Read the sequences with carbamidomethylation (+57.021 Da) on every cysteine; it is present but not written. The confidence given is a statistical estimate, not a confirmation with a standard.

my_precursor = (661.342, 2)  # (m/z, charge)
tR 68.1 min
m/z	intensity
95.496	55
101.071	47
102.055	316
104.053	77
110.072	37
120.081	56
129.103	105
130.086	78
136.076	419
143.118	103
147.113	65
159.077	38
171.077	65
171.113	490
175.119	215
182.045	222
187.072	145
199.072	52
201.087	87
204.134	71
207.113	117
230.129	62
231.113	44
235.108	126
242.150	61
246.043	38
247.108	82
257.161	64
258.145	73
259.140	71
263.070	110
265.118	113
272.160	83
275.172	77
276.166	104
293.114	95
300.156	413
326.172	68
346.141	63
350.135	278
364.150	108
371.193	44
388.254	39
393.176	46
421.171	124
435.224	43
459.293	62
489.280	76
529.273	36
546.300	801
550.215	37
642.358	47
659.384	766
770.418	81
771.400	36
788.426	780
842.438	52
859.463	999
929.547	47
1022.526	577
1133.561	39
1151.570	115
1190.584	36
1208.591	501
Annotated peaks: 102.055 E immonium; 136.076 Y immonium; 143.118 a2; 159.077 GE-CO internal; 171.113 b2; 175.119 y1; 187.072 GE internal; 201.087 AE internal; 207.113 YA-CO internal; 235.108 YA internal; 259.140 y2-NH3; 265.118 EY-CO internal; 272.160 a3; 276.166 y2; 293.114 EY internal; 300.156 b3; 346.141 EYA-H2O internal; 350.135 GEY internal; 364.150 EYA internal; 371.193 AELG internal; 421.171 GEYA internal; 489.280 y4; 529.273 y5-NH3; 546.300 y5; 642.358 y6-NH3; 659.384 y6; 770.418 y7-H2O; 771.400 y7-NH3; 788.426 y7; 842.438 y8-NH3; 859.463 y8; 1022.526 y9; 1133.561 y10-H2O; 1151.570 y10; 1190.584 y11-H2O; 1208.591 y11
Shortlist:
1) IGEYAELGNVTR (very strong, 99%)
Elemental formula: C57H92N16O20
Calculated monoisotopic mass: 1320.6674 Da
Bond coverage: 10 of 11
Precursor neutral mass: 1320.669 Da

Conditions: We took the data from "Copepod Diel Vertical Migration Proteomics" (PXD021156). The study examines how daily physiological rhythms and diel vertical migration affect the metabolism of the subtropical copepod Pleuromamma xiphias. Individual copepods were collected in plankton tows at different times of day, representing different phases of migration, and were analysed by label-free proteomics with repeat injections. Conditions of this sample: organism: Pleuromamma xiphias; material: whole body (single copepod); setting: open ocean, subtropical Atlantic, plankton tow. The enzyme used for digestion was trypsin. The fragmentation method was HCD, and the measurements were made on Q Exactive.